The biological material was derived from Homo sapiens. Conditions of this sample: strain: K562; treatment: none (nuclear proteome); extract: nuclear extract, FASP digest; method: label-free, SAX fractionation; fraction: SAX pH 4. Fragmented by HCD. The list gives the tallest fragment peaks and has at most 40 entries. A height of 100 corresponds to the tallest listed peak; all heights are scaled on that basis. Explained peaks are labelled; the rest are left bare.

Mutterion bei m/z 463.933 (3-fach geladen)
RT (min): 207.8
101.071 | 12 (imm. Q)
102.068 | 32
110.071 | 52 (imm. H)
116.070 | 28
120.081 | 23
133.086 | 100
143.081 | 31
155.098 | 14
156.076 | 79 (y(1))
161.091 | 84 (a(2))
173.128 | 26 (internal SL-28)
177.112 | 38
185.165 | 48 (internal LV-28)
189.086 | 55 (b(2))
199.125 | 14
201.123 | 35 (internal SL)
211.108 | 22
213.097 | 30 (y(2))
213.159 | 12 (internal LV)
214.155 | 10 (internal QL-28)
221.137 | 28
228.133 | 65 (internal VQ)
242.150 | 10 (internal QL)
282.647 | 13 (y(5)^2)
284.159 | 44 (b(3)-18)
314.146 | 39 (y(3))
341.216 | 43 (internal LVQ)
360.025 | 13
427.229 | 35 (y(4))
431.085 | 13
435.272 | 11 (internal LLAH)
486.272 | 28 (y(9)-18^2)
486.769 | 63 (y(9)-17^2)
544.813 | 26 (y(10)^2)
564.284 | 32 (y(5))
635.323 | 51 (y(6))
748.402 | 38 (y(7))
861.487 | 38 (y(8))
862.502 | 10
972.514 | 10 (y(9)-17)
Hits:
1. TSLVQLLAHLTGH, secure
Modified residues: none
Chemical formula: C62H104N18O18
Backbone bonds with an ion: 10 of 12
Measured neutral mass: 1388.777 Da